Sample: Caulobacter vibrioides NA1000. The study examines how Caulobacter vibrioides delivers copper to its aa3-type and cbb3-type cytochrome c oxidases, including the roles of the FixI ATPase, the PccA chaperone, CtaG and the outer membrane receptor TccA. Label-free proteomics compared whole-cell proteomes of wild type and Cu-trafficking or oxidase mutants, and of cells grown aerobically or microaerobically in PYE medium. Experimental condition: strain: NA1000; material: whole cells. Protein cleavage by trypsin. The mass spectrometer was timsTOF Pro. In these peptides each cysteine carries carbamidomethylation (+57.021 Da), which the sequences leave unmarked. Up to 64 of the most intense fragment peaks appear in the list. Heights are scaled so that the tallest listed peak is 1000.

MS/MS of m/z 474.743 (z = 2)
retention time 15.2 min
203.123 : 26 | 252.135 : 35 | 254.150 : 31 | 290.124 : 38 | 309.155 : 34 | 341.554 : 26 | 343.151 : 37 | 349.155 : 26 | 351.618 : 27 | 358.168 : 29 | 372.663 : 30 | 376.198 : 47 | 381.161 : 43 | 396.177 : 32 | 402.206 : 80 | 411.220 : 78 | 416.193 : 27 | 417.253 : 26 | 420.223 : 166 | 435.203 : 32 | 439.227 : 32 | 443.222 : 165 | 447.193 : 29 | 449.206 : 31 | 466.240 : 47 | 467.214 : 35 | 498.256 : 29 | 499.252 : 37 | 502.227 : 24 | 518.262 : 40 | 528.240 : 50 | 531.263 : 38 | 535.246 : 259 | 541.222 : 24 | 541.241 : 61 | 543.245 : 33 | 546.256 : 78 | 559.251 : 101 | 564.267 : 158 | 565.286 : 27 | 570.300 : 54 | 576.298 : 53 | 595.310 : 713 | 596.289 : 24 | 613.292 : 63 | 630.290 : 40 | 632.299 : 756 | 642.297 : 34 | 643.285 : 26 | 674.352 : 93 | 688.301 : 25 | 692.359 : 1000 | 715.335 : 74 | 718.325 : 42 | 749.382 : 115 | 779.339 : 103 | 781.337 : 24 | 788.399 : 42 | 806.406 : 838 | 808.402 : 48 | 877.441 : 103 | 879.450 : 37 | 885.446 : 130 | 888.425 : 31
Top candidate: AAGGPPSYTK [secure, 99%]
Modified residues: none | Monoisotopic mass: 947.4712 Da | Bonds covered: 7 of 9 | Measured neutral mass: 947.471 Da | Order not shown by the fragments: Y8-K10
Peak annotations: internal-GPP = 252.135, internal-GGPP = 309.155, y3 = 411.220, y9(2+) = 439.227, internal-PSYT = 449.206, y4 = 498.256, internal-PPSYT = 546.256, y5 = 595.310, y6-H2O = 674.352, y6 = 692.359, y7 = 749.382, y8-H2O = 788.399, y8 = 806.406, y9 = 877.441